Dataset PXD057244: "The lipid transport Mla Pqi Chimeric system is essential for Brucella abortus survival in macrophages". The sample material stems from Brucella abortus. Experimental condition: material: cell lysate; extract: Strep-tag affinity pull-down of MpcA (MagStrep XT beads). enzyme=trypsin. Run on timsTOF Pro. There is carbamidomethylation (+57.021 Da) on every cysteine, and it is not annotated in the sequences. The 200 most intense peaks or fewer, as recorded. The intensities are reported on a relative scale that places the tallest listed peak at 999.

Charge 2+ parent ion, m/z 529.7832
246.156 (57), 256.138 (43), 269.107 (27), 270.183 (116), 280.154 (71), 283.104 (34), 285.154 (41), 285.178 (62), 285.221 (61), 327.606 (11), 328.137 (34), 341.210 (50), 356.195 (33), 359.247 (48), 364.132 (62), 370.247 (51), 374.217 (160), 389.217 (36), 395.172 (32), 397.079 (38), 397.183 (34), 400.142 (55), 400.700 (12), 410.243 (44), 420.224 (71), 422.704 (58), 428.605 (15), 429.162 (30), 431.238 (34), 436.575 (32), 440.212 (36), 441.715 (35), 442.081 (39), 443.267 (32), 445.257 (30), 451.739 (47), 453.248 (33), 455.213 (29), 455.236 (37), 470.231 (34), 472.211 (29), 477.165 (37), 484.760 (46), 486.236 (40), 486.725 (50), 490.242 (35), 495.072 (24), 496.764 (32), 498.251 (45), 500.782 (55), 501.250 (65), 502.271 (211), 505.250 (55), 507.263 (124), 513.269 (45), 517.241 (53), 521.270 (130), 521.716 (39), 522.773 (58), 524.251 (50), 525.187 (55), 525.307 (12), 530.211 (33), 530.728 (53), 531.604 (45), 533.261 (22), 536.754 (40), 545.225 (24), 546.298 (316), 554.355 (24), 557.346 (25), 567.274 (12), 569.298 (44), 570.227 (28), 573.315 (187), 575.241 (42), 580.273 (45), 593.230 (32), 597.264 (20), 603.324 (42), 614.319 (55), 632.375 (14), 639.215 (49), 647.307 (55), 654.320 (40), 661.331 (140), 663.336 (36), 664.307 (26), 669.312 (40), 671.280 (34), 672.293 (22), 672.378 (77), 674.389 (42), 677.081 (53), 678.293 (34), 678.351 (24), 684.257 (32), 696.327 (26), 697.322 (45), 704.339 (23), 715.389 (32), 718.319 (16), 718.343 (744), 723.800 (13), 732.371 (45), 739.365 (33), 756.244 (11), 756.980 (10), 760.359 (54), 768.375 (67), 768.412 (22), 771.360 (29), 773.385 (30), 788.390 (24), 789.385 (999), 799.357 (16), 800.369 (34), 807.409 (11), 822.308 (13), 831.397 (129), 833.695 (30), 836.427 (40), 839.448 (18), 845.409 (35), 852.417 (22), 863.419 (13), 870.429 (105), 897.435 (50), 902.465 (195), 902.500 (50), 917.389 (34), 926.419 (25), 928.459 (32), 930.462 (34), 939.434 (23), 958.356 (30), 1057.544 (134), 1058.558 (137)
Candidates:
* GVIAGDTAGAAR	99%
Mods: none | Molecular formula: C43H75N15O16 | Calculated monoisotopic mass: 1057.5516 Da | Precursor error: +0.2 ppm | Cleavages seen: 8 of 11 | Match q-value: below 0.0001 | Source protein: prephenate dehydratase (pheA, Q57FX7) | Residues: 123-134 | Observed mass: 1057.552 Da
Explained peaks: 789.39 (y9) | 718.34 (y8) | 546.30 (y6) | 902.47 (y10) | 374.22 (y4) | 661.33 (y7) | 1058.56 (precursor) | 521.27 (precursor-NH3 2+) | 270.18 (b3) | 246.16 (y2) | 614.32 (b7) | 451.74 (y10 2+) | 513.27 (b6) | 445.26 (y5)